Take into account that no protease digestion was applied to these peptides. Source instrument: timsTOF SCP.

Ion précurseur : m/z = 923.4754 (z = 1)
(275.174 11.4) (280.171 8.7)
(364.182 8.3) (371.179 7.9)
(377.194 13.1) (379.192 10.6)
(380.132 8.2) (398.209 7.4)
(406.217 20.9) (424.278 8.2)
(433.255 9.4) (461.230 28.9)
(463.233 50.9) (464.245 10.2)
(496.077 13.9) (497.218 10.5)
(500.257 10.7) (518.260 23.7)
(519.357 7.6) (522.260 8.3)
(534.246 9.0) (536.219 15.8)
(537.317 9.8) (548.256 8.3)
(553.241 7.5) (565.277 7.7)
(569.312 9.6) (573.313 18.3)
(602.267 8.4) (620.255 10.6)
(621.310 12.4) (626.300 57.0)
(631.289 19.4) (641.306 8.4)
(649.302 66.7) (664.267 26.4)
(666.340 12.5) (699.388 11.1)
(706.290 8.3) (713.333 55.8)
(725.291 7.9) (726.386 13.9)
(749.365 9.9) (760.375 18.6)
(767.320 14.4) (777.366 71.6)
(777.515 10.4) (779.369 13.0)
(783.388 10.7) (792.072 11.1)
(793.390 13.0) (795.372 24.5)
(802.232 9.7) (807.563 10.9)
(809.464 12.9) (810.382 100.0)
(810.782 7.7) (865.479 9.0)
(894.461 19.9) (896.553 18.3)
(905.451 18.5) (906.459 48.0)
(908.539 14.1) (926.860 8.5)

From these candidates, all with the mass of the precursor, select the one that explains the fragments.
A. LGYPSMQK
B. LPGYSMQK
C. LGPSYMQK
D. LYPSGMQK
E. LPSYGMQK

E.

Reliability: 99%
Peak assignments: 275.174 y2; 406.217 y3; 461.230 b4; 463.233 y4; 500.257 b5-H2O; 518.260 b5; 536.219 int(PSYGM); 621.310 a6; 626.300 y5; 631.289 b6-H2O; 649.302 b6; 713.333 y6; 749.365 a7; 777.366 b7; 810.382 y7; 905.451 p-H2O; 906.459 p-NH3